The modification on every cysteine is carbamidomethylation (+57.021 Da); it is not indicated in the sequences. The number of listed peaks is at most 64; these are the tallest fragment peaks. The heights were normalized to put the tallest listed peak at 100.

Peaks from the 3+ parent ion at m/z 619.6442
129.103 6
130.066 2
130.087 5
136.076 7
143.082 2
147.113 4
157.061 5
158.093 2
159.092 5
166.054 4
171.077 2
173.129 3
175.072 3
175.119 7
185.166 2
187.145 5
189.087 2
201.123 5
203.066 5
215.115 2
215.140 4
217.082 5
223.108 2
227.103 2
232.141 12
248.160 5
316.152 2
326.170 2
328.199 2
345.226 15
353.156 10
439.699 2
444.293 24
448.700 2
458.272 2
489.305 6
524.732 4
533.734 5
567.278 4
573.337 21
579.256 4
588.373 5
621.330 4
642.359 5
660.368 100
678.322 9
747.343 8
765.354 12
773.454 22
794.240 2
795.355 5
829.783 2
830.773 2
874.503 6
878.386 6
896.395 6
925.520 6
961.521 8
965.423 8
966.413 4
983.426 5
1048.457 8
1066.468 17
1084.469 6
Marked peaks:
175.119 y1 +R
232.141 y2 +G
345.226 y3 +L
444.293 y4 +V
573.337 y5 +E
660.368 y6 +S
773.454 y7 +I
874.503 y8 +T
353.156 b3 +TNH
579.256 b5 +PE
678.322 b6 +V
765.354 b7 +S
896.395 b8 +M
448.700 b8++
983.426 b9 +S
1084.469 b10 +T
158.093 y1-NH3
215.115 y2-NH3
328.199 y3-NH3
642.359 y6-H2O
747.343 b7-H2O
878.386 b8-H2O
439.699 b8-H2O++
965.423 b9-H2O
1066.468 b10-H2O
533.734 b10-H2O++
171.077 int. ST-H2O
173.129 int. IS-CO
187.145 int. TI-CO
189.087 int. ST
201.123 int. IS
215.140 int. TI
217.082 int. SE
227.103 int. PE
316.152 int. EVS
326.170 int. PEV
Suggested sequence: TNHPEVSMSTISEVLGR
How sure: very high
Other candidates: none
Precursor mass error: +0.5 ppm
Explained intensity: 75%
Backbone bonds with an ion: 13 of 16

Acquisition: The biological source of the sample is Homo sapiens. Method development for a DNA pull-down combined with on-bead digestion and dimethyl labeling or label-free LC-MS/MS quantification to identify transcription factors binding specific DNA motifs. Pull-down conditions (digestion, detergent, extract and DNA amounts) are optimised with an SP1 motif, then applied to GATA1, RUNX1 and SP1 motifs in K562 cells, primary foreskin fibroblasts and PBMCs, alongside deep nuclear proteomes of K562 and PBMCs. Sample conditions: method: label-free. The proteins were cleaved with trypsin. The experiment used HCD for fragmentation.